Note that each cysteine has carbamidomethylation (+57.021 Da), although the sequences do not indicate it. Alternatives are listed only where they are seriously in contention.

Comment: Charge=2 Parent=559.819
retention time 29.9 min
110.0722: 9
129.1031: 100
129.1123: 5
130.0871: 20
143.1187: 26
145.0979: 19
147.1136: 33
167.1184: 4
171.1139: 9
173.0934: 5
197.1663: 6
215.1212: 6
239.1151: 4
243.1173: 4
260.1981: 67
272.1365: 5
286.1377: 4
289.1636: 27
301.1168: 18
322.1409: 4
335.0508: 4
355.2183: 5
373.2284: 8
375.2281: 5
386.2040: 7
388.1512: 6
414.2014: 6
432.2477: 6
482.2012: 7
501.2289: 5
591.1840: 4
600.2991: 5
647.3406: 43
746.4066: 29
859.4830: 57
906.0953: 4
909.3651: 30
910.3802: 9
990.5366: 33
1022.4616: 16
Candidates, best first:
* KMLVSGAGDIK [99%]
Chemical formula: C48H87N13O15S
Calculated monoisotopic mass: 1117.6165 Da
Explained intensity: 64%
Cleavages seen: 8 of 10
Measured neutral mass: 1117.623 Da
Annotation: 129.1031 -> y1-H2O, 130.0871 -> y1-NH3, 147.1136 -> y1, 243.1173 -> b2-NH3, 260.1981 -> y2, 301.1168 -> GAGD internal, 355.2183 -> b3-H2O, 373.2284 -> b3, 375.2281 -> y3, 432.2477 -> y4, 647.3406 -> y7, 746.4066 -> y8, 859.4830 -> y9, 990.5366 -> y10

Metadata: The sample material stems from Homo sapiens. Fragmented using HCD.